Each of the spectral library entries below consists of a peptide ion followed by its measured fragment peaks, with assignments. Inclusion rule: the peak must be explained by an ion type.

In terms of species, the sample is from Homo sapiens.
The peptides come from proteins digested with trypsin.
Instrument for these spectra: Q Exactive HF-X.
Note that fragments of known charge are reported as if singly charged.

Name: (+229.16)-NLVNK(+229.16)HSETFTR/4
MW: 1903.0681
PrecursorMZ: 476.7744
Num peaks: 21
102.055 2 imm(E)
110.071 100 imm(H)
112.087 6 imm(R-NH3)
120.081 3 imm(F)
158.093 11 y(1)-NH3
175.119 35 y(1)
230.171 53 tag ion
259.141 4 y(2)-NH3
276.167 3 y(2)
429.303 19 a(2)
457.298 73 b(2)
524.284 9 y(4)
556.367 7 b(3)
653.327 4 y(5)
670.411 3 b(4)
682.393 9 b(8)-NH3++
740.360 12 y(6)
877.419 3 y(7)
999.673 16 a(5)
1027.669 22 b(5)
1233.751 2 b(7)-H2O
Confidence: 99%

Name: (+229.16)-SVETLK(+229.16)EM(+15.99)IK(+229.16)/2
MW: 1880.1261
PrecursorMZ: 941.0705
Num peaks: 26
230.171 100 tag ion
289.208 7 a(1)
317.203 26 b(1)
376.277 42 y(1)
388.276 12 a(2)
416.271 15 b(2)
489.361 13 y(2)
517.319 6 a(3)
545.315 24 b(3)
572.398 20 y(3)-CH4SO
646.362 16 b(4)
759.447 10 b(5)
1058.700 14 y(5)-CH4SO
1088.711 6 a(6)
1116.707 22 b(6)
1171.785 10 y(6)-CH4SO
1217.753 13 a(7)
1245.748 32 b(7)
1272.833 20 y(7)-CH4SO
1328.785 19 b(8)-CH4SO
1336.829 4 y(7)
1392.784 6 b(8)
1401.875 24 y(8)-CH4SO
1441.869 13 b(9)-CH4SO
1500.944 11 y(9)-CH4SO
1881.138 65 prec
Confidence: 99%

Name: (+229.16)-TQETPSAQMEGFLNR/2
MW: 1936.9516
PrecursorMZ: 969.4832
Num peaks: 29
101.071 6 imm(Q)
102.055 6 imm(E)
112.087 6 imm(R-NH3)
120.081 22 imm(F)
158.093 8 y(1)-NH3
175.120 38 y(1)
230.171 100 tag ion
272.137 14 y(2)-NH3
289.163 7 y(2)
303.224 15 a(1)
318.112 3 int MEG
331.219 32 b(1)
384.188 5 int PSAQ
385.220 3 y(3)-NH3
431.284 7 a(2)
441.268 4 b(2)-H2O
459.277 20 b(2)
532.290 2 y(4)-NH3
560.326 21 a(3)
588.321 57 b(3)
606.338 42 y(5)
661.374 10 a(4)
689.370 41 b(4)
873.456 8 b(6)
944.492 9 b(7)
1065.520 6 y(9)
1072.553 17 b(8)
1333.638 8 y(12)-NH3
1350.654 18 y(12)
Confidence: 99%